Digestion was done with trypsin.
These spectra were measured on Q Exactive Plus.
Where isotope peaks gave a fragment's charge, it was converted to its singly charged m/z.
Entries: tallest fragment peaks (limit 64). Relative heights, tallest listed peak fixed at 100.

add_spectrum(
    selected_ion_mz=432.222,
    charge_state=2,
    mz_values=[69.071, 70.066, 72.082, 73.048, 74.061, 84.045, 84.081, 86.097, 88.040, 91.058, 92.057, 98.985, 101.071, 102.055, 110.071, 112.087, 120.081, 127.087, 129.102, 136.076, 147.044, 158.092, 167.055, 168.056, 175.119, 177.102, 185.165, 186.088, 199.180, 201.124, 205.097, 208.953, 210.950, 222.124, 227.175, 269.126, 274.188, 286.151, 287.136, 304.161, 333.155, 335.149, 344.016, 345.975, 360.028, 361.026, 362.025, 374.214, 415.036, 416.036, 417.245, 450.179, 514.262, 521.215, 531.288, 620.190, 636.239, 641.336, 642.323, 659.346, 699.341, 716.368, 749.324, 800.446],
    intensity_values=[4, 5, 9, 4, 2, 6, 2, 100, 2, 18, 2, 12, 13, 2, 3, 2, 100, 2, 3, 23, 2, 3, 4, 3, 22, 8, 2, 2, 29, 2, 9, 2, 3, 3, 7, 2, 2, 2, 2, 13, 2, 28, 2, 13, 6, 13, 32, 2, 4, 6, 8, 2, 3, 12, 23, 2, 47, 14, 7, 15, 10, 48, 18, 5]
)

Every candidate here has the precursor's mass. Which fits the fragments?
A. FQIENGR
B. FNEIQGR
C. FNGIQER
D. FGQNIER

The answer is FGQNIER, option D. The b and y ion matches total 2 for A, 2 for B, 3 for C and 8 for D.

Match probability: 0.99
Marked peaks: {"immonium F": 120.081, "immonium L/I": 86.097, "y6": 716.368, "y4": 531.288, "y1": 175.119, "y5": 659.346, "y5-H2O": 641.336, "y2": 304.161, "immonium Q": 101.071, "y6-NH3": 699.341, "b2": 205.097, "y3": 417.245, "a2": 177.102, "y5-NH3": 642.323, "immonium E-H2O": 84.045, "y1-NH3": 158.092, "y4-NH3": 514.262, "immonium R-NH3": 112.087, "int(GQ)": 186.088, "y2-H2O": 286.151, "immonium E": 102.055, "b3": 333.155, "y2-NH3": 287.136}